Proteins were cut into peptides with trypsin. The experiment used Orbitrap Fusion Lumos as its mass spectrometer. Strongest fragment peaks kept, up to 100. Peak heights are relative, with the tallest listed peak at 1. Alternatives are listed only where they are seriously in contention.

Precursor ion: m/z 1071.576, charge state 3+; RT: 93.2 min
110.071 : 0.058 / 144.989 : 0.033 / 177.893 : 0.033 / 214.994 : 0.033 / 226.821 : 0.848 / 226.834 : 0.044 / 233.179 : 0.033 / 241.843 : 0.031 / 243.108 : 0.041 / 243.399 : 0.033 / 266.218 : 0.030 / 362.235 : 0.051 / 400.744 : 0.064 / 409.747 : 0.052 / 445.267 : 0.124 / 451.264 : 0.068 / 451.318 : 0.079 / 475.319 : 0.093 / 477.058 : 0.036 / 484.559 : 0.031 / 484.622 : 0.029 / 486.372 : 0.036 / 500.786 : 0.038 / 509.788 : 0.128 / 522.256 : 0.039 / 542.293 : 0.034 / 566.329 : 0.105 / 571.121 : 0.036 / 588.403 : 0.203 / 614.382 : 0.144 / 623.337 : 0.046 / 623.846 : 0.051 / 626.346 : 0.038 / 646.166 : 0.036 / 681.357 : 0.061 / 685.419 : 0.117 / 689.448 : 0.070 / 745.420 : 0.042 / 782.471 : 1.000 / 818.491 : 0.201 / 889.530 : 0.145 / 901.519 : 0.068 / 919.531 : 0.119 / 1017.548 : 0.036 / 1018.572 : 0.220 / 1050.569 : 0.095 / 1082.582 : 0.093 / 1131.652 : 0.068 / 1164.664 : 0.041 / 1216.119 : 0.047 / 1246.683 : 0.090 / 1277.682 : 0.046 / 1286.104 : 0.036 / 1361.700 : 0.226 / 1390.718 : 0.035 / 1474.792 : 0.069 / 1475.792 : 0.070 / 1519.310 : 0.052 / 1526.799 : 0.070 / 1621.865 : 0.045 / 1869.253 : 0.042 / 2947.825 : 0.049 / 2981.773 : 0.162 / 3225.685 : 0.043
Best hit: (tmtpro)-GLLTEAELDDIFSVQNLMHPAYK(tmtpro) - 99%
Cleavages seen: 18 of 22; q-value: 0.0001; Neutral mass: 3211.706 Da
Fragment assignments: immonium H 110.07, int. QN 243.11, b_1 362.24, y_1 451.32, b_2 475.32, b_3 588.40, y_2 614.38, y_3 685.42, b_4 689.45, y_4 782.47, b_5 818.49, b_6 889.53, y_5 919.53, b_7 1018.57, y_6 1050.57, b_8 1131.65, b_19^2 1216.12, b_9 1246.68, b_10 1361.70, b_11 1474.79, b_11 13C 1475.79, b_12 1621.87